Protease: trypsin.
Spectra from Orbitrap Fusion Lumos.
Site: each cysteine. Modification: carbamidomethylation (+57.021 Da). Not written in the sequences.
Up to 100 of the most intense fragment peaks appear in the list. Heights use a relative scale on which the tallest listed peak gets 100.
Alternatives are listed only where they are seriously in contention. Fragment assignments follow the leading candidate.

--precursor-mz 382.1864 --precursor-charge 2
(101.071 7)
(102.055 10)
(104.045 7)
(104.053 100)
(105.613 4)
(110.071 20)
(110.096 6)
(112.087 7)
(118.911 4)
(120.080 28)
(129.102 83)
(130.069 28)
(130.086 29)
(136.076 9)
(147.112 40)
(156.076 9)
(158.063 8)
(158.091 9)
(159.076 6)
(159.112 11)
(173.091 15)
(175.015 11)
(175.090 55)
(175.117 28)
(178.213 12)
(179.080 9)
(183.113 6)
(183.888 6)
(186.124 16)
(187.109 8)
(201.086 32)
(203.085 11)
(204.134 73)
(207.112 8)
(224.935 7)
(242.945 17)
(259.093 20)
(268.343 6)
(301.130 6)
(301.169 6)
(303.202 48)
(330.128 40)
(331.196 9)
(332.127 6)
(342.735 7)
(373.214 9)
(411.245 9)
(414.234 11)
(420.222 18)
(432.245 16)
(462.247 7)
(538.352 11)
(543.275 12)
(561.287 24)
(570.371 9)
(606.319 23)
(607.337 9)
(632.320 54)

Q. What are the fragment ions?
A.
ion	m/z
Imm-E	102.06
Imm-M	104.05
y1-H2O	129.10
y1-NH3	130.09
y1	147.11
int(AE-CO)	173.09
a2	175.09
y2-H2O	186.12
y2-NH3	187.11
int(AE)	201.09
b2	203.09
y2	204.13
int(EE)	259.09
y3	303.20
int(AEE)	330.13
b3	332.13
y4-H2O	414.23
y4	432.25
y5-H2O	543.28
y5	561.29
y6	632.32

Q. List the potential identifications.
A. MAEEVGK (confident)

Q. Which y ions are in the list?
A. y1, y2, y3, y4, y5 and y6.

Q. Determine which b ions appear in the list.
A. b2 and b3.